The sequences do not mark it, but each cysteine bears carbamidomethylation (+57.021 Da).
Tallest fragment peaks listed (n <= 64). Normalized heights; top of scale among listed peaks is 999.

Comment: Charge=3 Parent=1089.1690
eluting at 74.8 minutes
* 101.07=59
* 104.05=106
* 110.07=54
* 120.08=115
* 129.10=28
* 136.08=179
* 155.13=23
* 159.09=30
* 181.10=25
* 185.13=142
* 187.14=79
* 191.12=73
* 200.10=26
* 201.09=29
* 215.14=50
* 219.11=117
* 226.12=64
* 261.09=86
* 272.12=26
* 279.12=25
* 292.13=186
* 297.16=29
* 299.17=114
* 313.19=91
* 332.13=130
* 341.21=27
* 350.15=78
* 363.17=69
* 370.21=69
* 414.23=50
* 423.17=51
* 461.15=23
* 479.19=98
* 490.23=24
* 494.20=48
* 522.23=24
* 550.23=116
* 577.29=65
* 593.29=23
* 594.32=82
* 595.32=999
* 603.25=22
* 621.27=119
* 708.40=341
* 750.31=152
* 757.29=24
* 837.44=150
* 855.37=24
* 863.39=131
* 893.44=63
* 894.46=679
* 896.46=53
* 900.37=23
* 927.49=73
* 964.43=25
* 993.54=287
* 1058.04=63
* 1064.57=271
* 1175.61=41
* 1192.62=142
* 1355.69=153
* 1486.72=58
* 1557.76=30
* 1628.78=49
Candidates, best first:
- AFMEAAEITDEDNSIAAMYQAVGELPQANR(+10.01) | 0.99
Precursor error: -2.8 ppm | Intensity explained: 86% | Backbone bonds with an ion: 21 of 29 | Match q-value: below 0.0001 | Measured neutral mass: 3264.485 Da
Assignments:
- Q immonium, 101.07
- M immonium, 104.05
- F immonium, 120.08
- Y immonium, 136.08
- y1, 185.13
- internal-IT-CO, 187.14
- a2, 191.12
- internal-QA, 200.10
- internal-EA, 201.09
- internal-IT, 215.14
- b2, 219.11
- internal-PQ, 226.12
- internal-ME, 261.09
- internal-EAA, 272.12
- internal-FM, 279.12
- internal-YQ, 292.13
- internal-PQA, 297.16
- y2, 299.17
- internal-MEA, 332.13
- b3, 350.15
- internal-YQA, 363.17
- y3, 370.21
- internal-MYQ, 423.17
- internal-TDED, 461.15
- b4, 479.19
- internal-AMYQ, 494.20
- b5, 550.23
- y5, 595.32
- b6-H2O, 603.25
- b6, 621.27
- y6, 708.40
- b7, 750.31
- y7, 837.44
- b8, 863.39
- y8, 894.46
- b9, 964.43
- y9, 993.54
- y10, 1064.57
- y11-NH3, 1175.61
- y11, 1192.62
- y12, 1355.69
- y13, 1486.72
- y14, 1557.76

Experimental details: Taxon: Homo sapiens. Conditions of this sample: strain: HEK293T; material: nuclear extract pull-down; extract: mononucleosome pull-down, in-gel digest; bait: H2AK119ub1 mononucleosome and unmodified H2A mononucleosome mixed. Digestion: trypsin. The instrument was Q Exactive, and the fragmentation method was HCD.